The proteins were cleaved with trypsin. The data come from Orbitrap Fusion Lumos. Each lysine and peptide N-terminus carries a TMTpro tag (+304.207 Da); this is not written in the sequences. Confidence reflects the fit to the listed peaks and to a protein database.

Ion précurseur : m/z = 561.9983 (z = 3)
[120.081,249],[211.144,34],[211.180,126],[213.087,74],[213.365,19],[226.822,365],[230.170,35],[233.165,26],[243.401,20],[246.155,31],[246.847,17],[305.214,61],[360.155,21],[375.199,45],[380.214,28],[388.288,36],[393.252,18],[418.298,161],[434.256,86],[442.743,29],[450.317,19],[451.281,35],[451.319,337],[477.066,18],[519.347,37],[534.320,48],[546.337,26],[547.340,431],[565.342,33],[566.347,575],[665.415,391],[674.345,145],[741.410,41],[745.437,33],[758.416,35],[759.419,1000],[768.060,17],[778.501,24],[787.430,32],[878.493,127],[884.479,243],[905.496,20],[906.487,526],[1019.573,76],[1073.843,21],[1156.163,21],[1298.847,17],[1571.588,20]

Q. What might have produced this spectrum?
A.
  LEPDFIVDK (confidence 0.99)

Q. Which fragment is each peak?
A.
120.081	imm. F
213.087	int PD
305.214	tag ion
360.155	int PDF
418.298	b1+
451.319	y1+
519.347	a2+
547.340	b2+
566.347	y2+
665.415	y3+
741.410	b4-H2O+
759.419	b4+
778.501	y4+
878.493	a5+
906.487	b5+
1019.573	b6+

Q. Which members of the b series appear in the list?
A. b1, b2, b4, b5 and b6.